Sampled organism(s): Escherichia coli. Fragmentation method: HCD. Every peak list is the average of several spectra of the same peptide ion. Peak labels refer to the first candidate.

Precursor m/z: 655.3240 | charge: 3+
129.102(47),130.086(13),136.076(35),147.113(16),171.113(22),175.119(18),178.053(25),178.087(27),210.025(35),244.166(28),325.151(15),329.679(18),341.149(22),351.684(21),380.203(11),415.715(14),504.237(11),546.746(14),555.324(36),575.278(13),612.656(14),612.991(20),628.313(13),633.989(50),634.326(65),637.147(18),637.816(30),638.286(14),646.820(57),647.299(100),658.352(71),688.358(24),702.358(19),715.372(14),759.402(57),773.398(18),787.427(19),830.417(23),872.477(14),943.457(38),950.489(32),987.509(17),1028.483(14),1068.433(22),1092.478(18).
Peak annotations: {"y1-H2O": 129.102, "y1-NH3": 130.086, "y1": 147.113, "y5^2": 329.679, "b6^2": 351.684, "y6^2": 380.203, "b8^2": 415.715, "b10^2": 546.746, "b5": 555.324, "p-CH4SO^3": 633.989, "p-CH4SO^3 13C": 634.326, "y5": 658.352, "b6": 702.358, "y6": 759.402, "b7": 773.398, "b8": 830.417, "y7": 872.477, "y8": 987.509, "b10-CH4SO": 1028.483, "b10": 1092.478}
Shortlist:
  RVEAVM(ox)AGM(ox)DITPEREK 99%
Modifications: oxidation on M6 and oxidation on M9 | Monoisotopic mass: 1962.9503 Da | Intensity explained: 45% | Source protein: Putative ABC transporter arginine-binding protein 2 (artI, P30859) | Location: 80-96 | Species: Escherichia coli